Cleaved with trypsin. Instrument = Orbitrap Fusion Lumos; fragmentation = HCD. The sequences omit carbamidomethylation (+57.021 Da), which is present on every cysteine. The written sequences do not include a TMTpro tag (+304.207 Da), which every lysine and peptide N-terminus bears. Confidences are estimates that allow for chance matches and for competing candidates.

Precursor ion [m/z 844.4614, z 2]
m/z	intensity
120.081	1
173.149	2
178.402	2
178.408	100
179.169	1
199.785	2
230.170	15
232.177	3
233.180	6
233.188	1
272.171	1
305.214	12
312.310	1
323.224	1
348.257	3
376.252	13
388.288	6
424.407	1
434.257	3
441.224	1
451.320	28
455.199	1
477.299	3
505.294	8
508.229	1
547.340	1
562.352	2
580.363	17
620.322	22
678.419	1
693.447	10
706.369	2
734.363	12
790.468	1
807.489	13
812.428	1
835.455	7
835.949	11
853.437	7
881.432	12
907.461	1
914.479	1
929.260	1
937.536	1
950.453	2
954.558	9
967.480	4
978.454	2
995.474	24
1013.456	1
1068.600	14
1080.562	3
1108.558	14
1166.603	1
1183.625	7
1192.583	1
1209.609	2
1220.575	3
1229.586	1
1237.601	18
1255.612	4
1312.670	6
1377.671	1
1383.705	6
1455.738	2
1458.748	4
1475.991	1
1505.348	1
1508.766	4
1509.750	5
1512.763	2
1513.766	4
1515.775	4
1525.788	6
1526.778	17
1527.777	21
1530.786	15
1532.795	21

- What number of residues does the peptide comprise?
  9 amino acid residues.

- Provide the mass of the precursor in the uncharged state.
  1686.908 Da, where the mass equals 2 times (m/z − 1.00728).

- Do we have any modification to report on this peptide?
  No, there is none to report.

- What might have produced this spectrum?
  AEDNFNLEK (confidence 99%)

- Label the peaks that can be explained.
  451.32: y1
995.47: b6
620.32: b3
1237.60: b8
580.36: y2
1108.56: b7
1068.60: y6
376.25: b1
807.49: y4
881.43: b5
305.21: cleaved tag
734.36: b4
835.95: p-NH3²⁺
693.45: y3
954.56: y5
505.29: b2
853.44: a5
835.46: p-H2O²⁺
1183.63: y7
1312.67: y8
967.48: a6
348.26: a1
1220.58: b8-NH3
1080.56: a7
477.30: a2
562.35: y2-H2O
1209.61: a8
706.37: a4
978.45: b6-NH3
120.08: imm(F)
1166.60: y7-NH3
790.47: y4-NH3
937.54: y5-NH3

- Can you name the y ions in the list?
  y1, y2, y3, y4, y5, y6, y7 and y8.

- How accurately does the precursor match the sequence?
  The theoretical m/z is 844.4610, which gives an error of +0.5 ppm.

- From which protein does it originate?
  Protein polybromo-1 (PBRM1, Q86U86), residues 1121 to 1129.

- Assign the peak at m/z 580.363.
  Assignment for m/z 580.363: y2, i.e. the last 2 residues (EK), charge 1+.